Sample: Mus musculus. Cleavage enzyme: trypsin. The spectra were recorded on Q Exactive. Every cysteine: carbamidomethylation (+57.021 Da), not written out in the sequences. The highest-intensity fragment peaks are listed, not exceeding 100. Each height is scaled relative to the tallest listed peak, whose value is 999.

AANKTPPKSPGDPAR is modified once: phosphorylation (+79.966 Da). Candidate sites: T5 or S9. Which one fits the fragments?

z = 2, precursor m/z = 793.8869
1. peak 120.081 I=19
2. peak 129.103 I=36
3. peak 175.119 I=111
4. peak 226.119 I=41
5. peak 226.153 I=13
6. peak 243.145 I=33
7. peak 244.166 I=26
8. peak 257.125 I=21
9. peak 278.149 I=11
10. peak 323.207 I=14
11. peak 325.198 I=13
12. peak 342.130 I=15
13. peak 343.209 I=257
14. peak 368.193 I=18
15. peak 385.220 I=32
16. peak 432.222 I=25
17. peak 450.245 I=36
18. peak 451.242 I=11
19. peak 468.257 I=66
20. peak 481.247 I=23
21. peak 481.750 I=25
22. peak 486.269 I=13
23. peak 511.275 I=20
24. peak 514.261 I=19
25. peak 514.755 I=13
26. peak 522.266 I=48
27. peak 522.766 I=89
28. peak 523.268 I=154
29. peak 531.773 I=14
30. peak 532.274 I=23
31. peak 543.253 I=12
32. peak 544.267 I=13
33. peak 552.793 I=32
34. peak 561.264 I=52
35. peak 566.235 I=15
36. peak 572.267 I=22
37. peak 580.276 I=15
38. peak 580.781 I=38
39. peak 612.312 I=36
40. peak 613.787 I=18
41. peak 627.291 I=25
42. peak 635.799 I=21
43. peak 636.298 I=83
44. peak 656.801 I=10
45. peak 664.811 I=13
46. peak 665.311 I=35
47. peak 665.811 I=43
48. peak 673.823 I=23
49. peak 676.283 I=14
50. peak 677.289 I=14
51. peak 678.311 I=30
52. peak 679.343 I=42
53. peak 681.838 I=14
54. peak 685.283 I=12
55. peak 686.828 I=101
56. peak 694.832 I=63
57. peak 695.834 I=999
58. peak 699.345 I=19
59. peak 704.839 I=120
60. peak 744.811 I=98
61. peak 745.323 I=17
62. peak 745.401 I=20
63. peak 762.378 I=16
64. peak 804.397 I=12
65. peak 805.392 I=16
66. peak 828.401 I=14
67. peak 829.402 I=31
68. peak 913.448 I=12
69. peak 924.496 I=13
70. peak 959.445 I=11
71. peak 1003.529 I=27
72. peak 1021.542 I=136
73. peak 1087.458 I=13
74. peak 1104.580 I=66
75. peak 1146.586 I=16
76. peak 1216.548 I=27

y10++ at 511.275, y7 at 699.345 and y10 at 1021.542 can be matched with the modification on T5, but not with it on S9. Assigned site T5: AANKT(+79.97)PPKSPGDPAR.

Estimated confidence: 0.99
Peak identities:
175.119: y1
257.125: b3
323.207: internal-PPK
325.198: y3-H2O
343.209: y3
368.193: b4-NH3
385.220: b4
468.257: b5-H3PO4
511.275: y10++
552.793: y11-H3PO4++
566.235: b5
612.312: y6
613.787: b12-H2O++
699.345: y7
924.496: y9
1003.529: y10-H2O
1021.542: y10
1104.580: y11-H3PO4
1146.586: b12-H3PO4